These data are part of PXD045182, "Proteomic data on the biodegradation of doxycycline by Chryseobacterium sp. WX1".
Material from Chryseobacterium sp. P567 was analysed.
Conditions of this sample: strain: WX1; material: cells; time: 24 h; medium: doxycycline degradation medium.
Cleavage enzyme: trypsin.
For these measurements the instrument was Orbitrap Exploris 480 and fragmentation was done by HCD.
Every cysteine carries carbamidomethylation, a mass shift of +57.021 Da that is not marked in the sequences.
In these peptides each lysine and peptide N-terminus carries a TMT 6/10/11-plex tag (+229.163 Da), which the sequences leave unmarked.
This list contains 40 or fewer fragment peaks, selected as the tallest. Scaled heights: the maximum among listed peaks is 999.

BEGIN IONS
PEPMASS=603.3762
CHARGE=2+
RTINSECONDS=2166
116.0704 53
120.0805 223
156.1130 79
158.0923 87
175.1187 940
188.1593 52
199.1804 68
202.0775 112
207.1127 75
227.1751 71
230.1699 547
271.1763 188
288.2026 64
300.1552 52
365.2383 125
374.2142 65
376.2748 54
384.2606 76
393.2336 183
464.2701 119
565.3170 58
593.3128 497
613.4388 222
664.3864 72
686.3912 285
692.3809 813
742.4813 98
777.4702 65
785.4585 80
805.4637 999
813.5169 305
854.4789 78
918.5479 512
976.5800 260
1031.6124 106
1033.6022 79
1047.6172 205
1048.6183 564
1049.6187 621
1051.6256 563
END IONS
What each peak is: 175.1187 y1, 288.2026 y2, 613.4388 y5, 742.4813 y6, 813.5169 y7, 393.2336 b1, 464.2701 b2, 593.3128 b3, 692.3809 b4, 805.4637 b5, 918.5479 b6, 158.0923 y1-17, 271.1763 y2-17, 384.2606 y3-17, 365.2383 a1, 565.3170 a3, 664.3864 a4, 777.4702 a5, 199.1804 internal-LL-28, 227.1751 internal-LL, 300.1552 internal-AEV, 230.1699 cleaved tag
Putative IDs:
1. YAEVLLIR (confidence 99%)
PTMs: only the fixed ones; Elemental formula: C54[13C]4H97N12[15N]O14; Theoretical neutral mass: 1204.7382 Da; Share of listed intensity explained: 63%; Bond coverage: 7 of 7; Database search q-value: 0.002; Source protein: RagB/SusD family nutrient uptake outer membrane protein (EU348_03055, A0A411DIM2); Protein positions: 371-378; Observed mass: 1204.738 Da